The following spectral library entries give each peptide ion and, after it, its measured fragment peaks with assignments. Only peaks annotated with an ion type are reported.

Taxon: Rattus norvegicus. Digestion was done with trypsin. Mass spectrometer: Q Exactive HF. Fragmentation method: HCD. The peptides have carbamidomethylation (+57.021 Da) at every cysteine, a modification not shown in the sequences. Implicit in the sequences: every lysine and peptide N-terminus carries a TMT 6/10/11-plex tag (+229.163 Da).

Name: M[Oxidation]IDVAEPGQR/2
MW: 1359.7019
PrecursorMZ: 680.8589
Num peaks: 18
102.055 2 imm. E
112.087 2 imm. R-NH3
158.092 2 y1-NH3
175.119 20 y1
230.171 21 intact tag
377.204 3 b1
440.226 6 y4-NH3
457.253 25 y4
541.320 8 b3-CH4SO
605.321 3 b3
648.860 100 parent-CH4SO^2+
711.422 3 b5-CH4SO
756.399 8 y7
775.425 2 b5
840.468 14 b6-CH4SO
871.431 2 y8
904.464 5 b6
984.503 3 y9
Estimated confidence: confident

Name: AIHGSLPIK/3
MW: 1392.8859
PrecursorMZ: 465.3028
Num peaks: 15
110.072 22 imm. H
230.171 37 intact tag
273.214 10 a1
276.180 13 b3^2+
293.712 18 y3^2+
301.208 9 b1
304.692 13 b4^2+
339.202 12 b5-H2O^2+
348.207 42 b5^2+
376.277 100 y1
395.742 7 b6-H2O^2+
414.291 13 b2
489.362 22 y2
586.415 64 y3
677.400 9 b5-H2O
Estimated confidence: confident

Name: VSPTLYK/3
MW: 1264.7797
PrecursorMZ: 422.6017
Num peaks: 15
136.076 50 imm. Y
185.093 8 internal SP
230.171 30 intact tag
270.174 4 y2^2+
301.244 7 a1
329.239 33 b1
376.276 100 y1
416.271 40 b2
539.340 66 y2
586.378 8 a4
596.361 27 b4-H2O
614.372 33 b4
652.425 12 y3
699.460 6 a5
727.458 7 b5
Estimated confidence: probable

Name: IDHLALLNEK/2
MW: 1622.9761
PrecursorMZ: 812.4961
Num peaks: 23
110.072 20 imm. H
230.170 76 intact tag
315.260 12 a1
343.255 22 b1
376.276 61 y1
458.282 100 b2
505.319 12 y2
567.345 6 a3
595.342 30 b3
619.364 25 y3
708.428 28 b4
732.446 25 y4
779.463 24 b5
803.499 14 parent-H2O^2+
804.005 19 parent-H2O^2+ isotope
845.530 20 y5
892.547 16 b6
916.571 37 y6
1005.626 12 b7
1029.654 14 y7
1119.669 5 b8
1166.713 40 y8
1281.741 10 y9
Estimated confidence: confident

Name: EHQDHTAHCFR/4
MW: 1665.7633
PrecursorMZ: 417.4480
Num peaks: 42
101.071 8 imm. Q
110.072 100 imm. H
112.087 3 imm. R-NH3
120.081 2 imm. F
133.043 7 imm. C(cam)
158.093 5 y1-NH3
175.119 20 y1
209.104 2 internal AH
221.103 2 internal HT-H2O
225.097 4 internal DH-CO
230.170 6 intact tag
239.114 3 internal HT
241.612 2 y3^2+
248.640 7 b2^2+
253.094 10 internal DH
310.143 19 y4^2+
312.669 5 b3^2+
322.188 11 y2
331.218 6 a1
359.213 25 b1
361.668 3 b4-NH3^2+
370.181 5 b4^2+
430.198 2 b5-NH3^2+
438.713 8 b5^2+
455.708 6 y7-H2O^2+
464.716 5 y7^2+
465.195 5 y3-NH3
468.280 7 a2
480.232 13 b6-H2O^2+
482.219 40 y3
489.233 5 b6^2+
496.274 19 b2
515.751 5 b7-H2O^2+
516.246 3 b7-NH3^2+
522.228 3 y8^2+
524.752 3 b7^2+
577.746 3 y9-NH3^2+
619.278 19 y4
624.326 3 b3
690.316 11 y5
739.361 11 b4
791.362 9 y6
Estimated confidence: confident

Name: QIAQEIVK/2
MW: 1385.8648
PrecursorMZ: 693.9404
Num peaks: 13
101.072 6 imm. Q
230.170 100 intact tag
358.229 21 b1
376.276 66 y1
471.315 12 b2
475.347 10 y2
542.350 6 b3
588.427 7 y3
670.412 6 b4
685.422 11 parent-NH3^2+
799.452 9 b5
916.558 10 y6
1011.598 7 b7
Estimated confidence: confident